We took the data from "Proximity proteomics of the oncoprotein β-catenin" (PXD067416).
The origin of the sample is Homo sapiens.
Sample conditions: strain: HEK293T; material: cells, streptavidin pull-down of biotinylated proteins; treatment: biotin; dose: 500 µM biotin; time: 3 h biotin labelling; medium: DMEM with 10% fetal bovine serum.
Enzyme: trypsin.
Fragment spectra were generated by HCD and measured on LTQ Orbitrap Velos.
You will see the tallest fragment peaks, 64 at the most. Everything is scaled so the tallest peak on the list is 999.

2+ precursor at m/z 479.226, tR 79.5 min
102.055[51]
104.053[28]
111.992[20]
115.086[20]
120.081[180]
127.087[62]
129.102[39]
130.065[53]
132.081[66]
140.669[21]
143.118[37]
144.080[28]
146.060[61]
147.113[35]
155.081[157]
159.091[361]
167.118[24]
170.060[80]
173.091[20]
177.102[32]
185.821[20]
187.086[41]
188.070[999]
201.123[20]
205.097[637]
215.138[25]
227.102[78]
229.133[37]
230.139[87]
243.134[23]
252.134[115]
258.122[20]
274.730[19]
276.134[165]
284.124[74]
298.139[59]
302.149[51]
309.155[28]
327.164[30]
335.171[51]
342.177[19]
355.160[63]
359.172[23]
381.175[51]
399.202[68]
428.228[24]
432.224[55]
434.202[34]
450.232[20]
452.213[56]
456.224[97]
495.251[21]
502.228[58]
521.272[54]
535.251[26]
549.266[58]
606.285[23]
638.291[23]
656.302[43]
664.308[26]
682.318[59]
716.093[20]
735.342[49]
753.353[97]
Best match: FGPPGPEAW
Chance of being right: 0.99
Formula: C47H60N10O12; Bonds covered: 6 of 8; Source protein: DNA polymerase delta catalytic subunit (POLD1, P28340); Protein's organism: Homo sapiens; Precursor neutral mass: 956.437 Da; Residues whose order the peaks leave open: F1-G2, P6-E7
Fragment annotation:
205.097: b2
159.091: imm(W)
120.081: imm(F)
276.134: y2
252.134: GPP internal
456.224: b5
753.353: b8
284.124: GPE internal
399.202: b4
355.160: GPEA internal
682.318: b7
298.139: PEA internal
502.228: y4
549.266: PPGPEA internal
452.213: PGPEA internal
102.055: imm(E)
381.175: PGPE internal
302.149: b3
735.342: b8-18
656.302: y6
187.086: b2-18
177.102: a2
309.155: GPPG internal
664.308: b7-18
428.228: a5
638.291: y6-18
258.122: y2-18